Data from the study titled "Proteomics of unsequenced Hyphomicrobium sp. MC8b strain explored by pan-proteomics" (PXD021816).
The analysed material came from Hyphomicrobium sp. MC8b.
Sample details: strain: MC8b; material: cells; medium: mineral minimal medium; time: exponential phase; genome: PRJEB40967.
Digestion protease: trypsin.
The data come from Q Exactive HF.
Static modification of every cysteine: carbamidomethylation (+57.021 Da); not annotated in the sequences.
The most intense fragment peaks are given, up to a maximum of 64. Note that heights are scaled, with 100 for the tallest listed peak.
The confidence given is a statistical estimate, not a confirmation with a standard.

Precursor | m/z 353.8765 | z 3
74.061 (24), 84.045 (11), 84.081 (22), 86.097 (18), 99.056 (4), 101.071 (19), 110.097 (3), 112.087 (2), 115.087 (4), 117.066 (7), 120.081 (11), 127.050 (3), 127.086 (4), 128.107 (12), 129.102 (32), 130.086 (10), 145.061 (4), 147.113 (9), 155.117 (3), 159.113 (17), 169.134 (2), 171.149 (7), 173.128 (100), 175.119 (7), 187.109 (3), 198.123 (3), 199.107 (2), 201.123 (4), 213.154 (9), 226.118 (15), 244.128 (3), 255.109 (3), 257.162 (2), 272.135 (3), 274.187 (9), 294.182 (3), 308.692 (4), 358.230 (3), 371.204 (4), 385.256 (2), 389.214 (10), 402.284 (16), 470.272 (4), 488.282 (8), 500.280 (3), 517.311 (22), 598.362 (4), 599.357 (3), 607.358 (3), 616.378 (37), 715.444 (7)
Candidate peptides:
* TVGSVVDRVK	very high, 99%
Modified residues: none; Formula: C45H82N14O15; Monoisotopic mass: 1058.6084 Da; Explained intensity: 70%; Cleavages seen: 6 of 9; Order not fixed by the main ion series: T1-V2, G3-S4, R8-V9
Assigned peaks: y1^2 at 74.061, immonium K-NH3 at 84.081, immonium R-NH3 at 112.087, int. GS-CO at 117.066, int. GS-H2O at 127.050, y1-H2O at 129.102, y1-NH3 at 130.086, int. GS at 145.061, y1 at 147.113, int. SV-CO at 159.113, a2 at 173.128, int. SV at 187.109, b2 at 201.123, int. VGS-H2O at 226.118, int. VGS at 244.128, int. DR at 272.135, y5^2 at 308.692, y6^2 at 358.230, int. VDR at 371.204, y3-NH3 at 385.256, y3 at 402.284, int. VVDR at 470.272, y4-NH3 at 500.280, y4 at 517.311, y5-H2O at 598.362, y5-NH3 at 599.357, y5 at 616.378, y6 at 715.444